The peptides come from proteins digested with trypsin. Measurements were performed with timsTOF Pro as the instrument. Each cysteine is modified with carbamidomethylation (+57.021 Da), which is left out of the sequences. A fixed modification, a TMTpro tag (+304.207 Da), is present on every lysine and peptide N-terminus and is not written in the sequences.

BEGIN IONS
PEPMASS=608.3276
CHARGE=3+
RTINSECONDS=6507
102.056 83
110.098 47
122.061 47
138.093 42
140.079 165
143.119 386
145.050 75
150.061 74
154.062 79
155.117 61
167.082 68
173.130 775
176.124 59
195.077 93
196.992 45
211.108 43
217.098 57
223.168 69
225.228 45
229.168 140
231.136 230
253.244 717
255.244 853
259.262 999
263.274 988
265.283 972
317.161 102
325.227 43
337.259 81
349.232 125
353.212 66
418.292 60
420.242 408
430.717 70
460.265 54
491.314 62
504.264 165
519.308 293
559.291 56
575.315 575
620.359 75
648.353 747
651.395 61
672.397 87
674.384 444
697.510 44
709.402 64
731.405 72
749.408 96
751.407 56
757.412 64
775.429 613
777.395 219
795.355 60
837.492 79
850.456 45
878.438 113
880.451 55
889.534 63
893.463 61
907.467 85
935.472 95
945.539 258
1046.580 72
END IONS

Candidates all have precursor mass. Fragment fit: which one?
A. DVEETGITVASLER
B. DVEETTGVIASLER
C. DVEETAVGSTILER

Option A, DVEETGITVASLER.

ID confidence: confident, 99%
Ions assigned:
648.353	b3
775.429	y7
575.315	y5
674.384	y6
420.242	b1
519.308	b2
945.539	y9
777.395	b4
878.438	b5
935.472	b6
907.467	a6
102.056	imm(E)
620.359	a3
1046.580	y10
757.412	y7-H2O
491.314	a2